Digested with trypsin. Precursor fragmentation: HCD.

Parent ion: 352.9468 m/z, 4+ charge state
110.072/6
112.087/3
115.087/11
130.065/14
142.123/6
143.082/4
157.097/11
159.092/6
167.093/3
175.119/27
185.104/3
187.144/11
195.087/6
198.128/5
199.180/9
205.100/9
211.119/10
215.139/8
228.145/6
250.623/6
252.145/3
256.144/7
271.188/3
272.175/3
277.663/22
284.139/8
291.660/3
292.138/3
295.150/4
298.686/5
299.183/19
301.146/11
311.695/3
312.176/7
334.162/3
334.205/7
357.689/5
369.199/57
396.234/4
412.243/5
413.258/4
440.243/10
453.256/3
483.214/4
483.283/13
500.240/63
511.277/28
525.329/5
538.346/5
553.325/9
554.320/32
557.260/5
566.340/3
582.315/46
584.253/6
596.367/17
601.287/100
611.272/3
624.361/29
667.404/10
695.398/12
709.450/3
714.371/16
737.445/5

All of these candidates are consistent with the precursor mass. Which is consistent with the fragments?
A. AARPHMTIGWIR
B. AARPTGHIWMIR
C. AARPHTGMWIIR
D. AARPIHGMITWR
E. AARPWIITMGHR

Answer E: AARPWIITMGHR. Matches (b and y ions) = 4 for A, 4 for B, 4 for C, 4 for D and 16 for E.

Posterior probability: 99%
Fragment annotation: 110.07: imm H | 112.09: imm R-NH3 | 115.09: a2 | 143.08: b2 | 159.09: imm W | 167.09: int GH-CO | 175.12: y1 | 185.10: y3^2 | 187.14: int IT-CO | 195.09: int GH | 215.14: int IT | 228.15: int AR | 250.62: y4^2 | 256.14: int PW-CO | 271.19: a3 | 284.14: int PW | 291.66: b5^2 | 295.15: y2-NH3 | 299.18: b3 | 301.15: y5^2 | 312.18: y2 | 357.69: y6^2 | 369.20: y3 | 396.23: b4 | 440.24: int RPW | 483.21: y4-NH3 | 500.24: y4 | 511.28: int ARPW | 553.33: int RPWI | 554.32: a5 | 582.32: b5 | 601.29: y5 | 667.40: a6 | 695.40: b6 | 714.37: y6